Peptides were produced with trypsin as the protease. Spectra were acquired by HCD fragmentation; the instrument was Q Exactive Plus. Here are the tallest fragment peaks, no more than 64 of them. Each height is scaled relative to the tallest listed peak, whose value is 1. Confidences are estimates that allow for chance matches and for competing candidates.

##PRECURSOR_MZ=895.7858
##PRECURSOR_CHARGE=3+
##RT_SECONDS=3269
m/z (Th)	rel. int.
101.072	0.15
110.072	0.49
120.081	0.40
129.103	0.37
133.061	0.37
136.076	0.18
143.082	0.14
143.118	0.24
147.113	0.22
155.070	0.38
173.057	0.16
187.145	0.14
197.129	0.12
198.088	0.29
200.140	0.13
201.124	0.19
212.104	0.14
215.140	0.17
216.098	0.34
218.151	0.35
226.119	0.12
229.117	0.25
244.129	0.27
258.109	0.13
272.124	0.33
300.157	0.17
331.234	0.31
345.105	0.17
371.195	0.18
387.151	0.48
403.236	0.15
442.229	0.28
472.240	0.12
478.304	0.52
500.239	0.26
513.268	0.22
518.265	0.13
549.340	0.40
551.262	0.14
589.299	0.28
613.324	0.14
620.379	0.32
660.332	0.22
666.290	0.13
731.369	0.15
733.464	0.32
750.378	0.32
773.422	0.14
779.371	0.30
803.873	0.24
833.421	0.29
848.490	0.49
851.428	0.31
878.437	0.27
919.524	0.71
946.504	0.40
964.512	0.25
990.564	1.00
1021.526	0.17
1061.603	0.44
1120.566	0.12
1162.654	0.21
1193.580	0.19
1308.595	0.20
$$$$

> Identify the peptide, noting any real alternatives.
DGVDILHTIGGDDTNTAAADLAAFLAK 0.99

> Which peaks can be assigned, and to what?
110.072 is Imm-H | 120.081 is Imm-F | 129.103 is y(1)-H2O | 143.082 is int. AA | 147.113 is y(1) | 173.057 is b(2) | 187.145 is int. TI-CO | 197.129 is int. TI-H2O | 198.088 is int. TN-H2O | 200.140 is y(2)-H2O | 201.124 is y(2)-NH3 | 215.140 is int. TI | 216.098 is int. TN | 218.151 is y(2) | 229.117 is int. DI | 244.129 is a(3) | 258.109 is int. AAD | 272.124 is b(3) | 300.157 is int. ADL | 331.234 is y(3) | 345.105 is int. GGDD | 371.195 is int. AADL | 387.151 is b(4) | 403.236 is int. LAAF | 472.240 is a(5) | 478.304 is y(4) | 500.239 is b(5) | 549.340 is y(5) | 613.324 is b(6) | 620.379 is y(6) | 733.464 is y(7) | 750.378 is b(7) | 803.873 is b(16)-H2O++ | 833.421 is b(8)-H2O | 848.490 is y(8) | 851.428 is b(8) | 919.524 is y(9) | 946.504 is b(9)-H2O | 964.512 is b(9) | 990.564 is y(10) | 1021.526 is b(10) | 1061.603 is y(11) | 1162.654 is y(12) | 1193.580 is b(12) | 1308.595 is b(13)

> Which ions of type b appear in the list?
b2, b3, b4, b5, b6, b7, b8, b9, b10, b12 and b13.

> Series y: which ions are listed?
y1, y2, y3, y4, y5, y6, y7, y8, y9, y10, y11 and y12.

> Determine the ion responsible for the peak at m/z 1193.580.
The m/z 1193.580 peak is b(12), meaning the first 12 residues (DGVDILHTIGGD), charge 1+.

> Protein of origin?
Pyrophosphate--fructose 6-phosphate 1-phosphotransferase (pfp, A0AA91DG17, Methylomonas koyamae), residues 112 to 138; it is shared, with other genes numbering 1.